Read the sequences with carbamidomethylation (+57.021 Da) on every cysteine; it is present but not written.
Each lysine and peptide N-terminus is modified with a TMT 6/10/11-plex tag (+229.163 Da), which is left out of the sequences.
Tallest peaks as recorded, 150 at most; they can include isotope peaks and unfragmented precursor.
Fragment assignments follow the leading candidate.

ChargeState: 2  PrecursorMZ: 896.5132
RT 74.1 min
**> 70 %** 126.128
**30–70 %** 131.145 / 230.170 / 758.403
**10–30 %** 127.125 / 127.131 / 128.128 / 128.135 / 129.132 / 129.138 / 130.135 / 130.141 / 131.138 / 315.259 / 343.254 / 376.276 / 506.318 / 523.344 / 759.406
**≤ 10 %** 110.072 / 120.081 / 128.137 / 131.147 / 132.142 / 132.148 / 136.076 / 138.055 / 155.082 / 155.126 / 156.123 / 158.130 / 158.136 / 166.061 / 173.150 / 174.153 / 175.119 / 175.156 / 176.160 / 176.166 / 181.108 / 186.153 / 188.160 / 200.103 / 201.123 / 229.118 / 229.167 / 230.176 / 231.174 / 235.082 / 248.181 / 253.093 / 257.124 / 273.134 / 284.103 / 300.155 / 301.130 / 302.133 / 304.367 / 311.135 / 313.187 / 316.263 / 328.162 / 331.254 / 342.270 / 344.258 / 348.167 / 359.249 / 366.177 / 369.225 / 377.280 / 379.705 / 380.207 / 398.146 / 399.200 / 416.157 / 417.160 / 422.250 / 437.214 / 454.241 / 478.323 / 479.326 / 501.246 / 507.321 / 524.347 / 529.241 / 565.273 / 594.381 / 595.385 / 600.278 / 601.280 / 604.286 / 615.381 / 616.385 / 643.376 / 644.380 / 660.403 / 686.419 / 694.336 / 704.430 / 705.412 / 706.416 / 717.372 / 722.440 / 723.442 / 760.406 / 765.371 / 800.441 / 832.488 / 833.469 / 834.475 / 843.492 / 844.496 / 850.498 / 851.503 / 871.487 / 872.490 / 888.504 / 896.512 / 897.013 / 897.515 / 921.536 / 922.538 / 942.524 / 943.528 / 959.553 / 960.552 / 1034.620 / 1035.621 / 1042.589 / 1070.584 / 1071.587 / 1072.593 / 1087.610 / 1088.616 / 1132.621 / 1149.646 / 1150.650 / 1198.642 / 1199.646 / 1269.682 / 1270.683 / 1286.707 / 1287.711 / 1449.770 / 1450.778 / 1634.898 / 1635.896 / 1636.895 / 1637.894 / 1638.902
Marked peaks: {"376.276": "y1 +K", "523.344": "y2 +F", "594.381": "y3 +A", "722.440": "y4 +Q", "850.498": "y5 +Q", "921.536": "y6 +A", "1034.620": "y7 +I", "1149.646": "y8 +D", "1286.707": "y9 +H", "1449.770": "y10 +Y", "343.254": "b1 +L", "506.318": "b2 +Y", "643.376": "b3 +H", "758.403": "b4 +D", "871.487": "b5 +I", "942.524": "b6 +A", "1070.584": "b7 +Q", "1198.642": "b8 +Q", "1269.682": "b9 +A", "359.249": "y1-17", "704.430": "y4-18", "705.412": "y4-17", "833.469": "y5-17", "1132.621": "y8-17", "315.259": "a1", "478.323": "a2", "615.381": "a3", "843.492": "a5", "1042.589": "a7", "896.512": "parent^2", "200.103": "int(AQ)", "201.123": "int(DI-28)", "229.118": "int(DI)", "253.093": "int(HD)", "257.124": "int(QQ)", "273.134": "int(YH-28)", "300.155": "int(DIA)", "301.130": "int(YH)", "313.187": "int(IAQ)", "328.162": "int(AQQ)", "366.177": "int(HDI)", "399.200": "int(AQQA)", "416.157": "int(YHD)", "437.214": "int(HDIA)", "529.241": "int(YHDI)", "110.072": "immonium H", "120.081": "immonium F", "136.076": "immonium Y", "230.170": "intact tag", "126.128": "tag reporter", "127.125": "tag reporter", "127.131": "tag reporter", "128.128": "tag reporter", "128.135": "tag reporter", "128.137": "tag reporter", "129.132": "tag reporter", "129.138": "tag reporter", "130.135": "tag reporter", "130.141": "tag reporter", "131.138": "tag reporter", "131.145": "tag reporter", "131.147": "tag reporter", "132.142": "tag reporter isotope", "132.148": "tag reporter isotope", "231.174": "intact tag isotope", "302.133": "int(YH) isotope", "316.263": "a1 isotope", "344.258": "b1 isotope", "377.280": "y1 isotope", "417.160": "int(YHD) isotope", "479.326": "a2 isotope", "507.321": "b2 isotope", "524.347": "y2 isotope", "595.385": "y3 isotope", "616.385": "a3 isotope", "644.380": "b3 isotope", "706.416": "y4-17 isotope", "723.442": "y4 isotope", "759.406": "b4 isotope", "760.406": "b4 2nd isotope", "834.475": "y5-17 isotope", "844.496": "a5 isotope", "851.503": "y5 isotope", "872.490": "b5 isotope", "897.013": "parent^2 isotope", "897.515": "parent^2 2nd isotope", "922.538": "y6 isotope", "943.528": "b6 isotope", "1035.621": "y7 isotope", "1071.587": "b7 isotope", "1072.593": "b7 2nd isotope", "1150.650": "y8 isotope", "1199.646": "b8 isotope", "1270.683": "b9 isotope", "1287.711": "y9 isotope", "1450.778": "y10 isotope"}
Candidates, best first:
- LYHDIAQQAFK (99%)
Mods: only the fixed ones
Elemental formula: C78[13C]8H132N18[15N]2O21
Calculated monoisotopic mass: 1791.0085 Da
Precursor mass error: +1.9 ppm
Bond coverage: 10 of 10
Taxon: Homo sapiens
Order not shown by the fragments: none

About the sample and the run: The sample is from Homo sapiens. Sample details: run type: fraction series; material: cells; fraction: 6. Proteins were subjected to digestion with trypsin. Acquisition details: instrument Q Exactive HF, fragmentation HCD.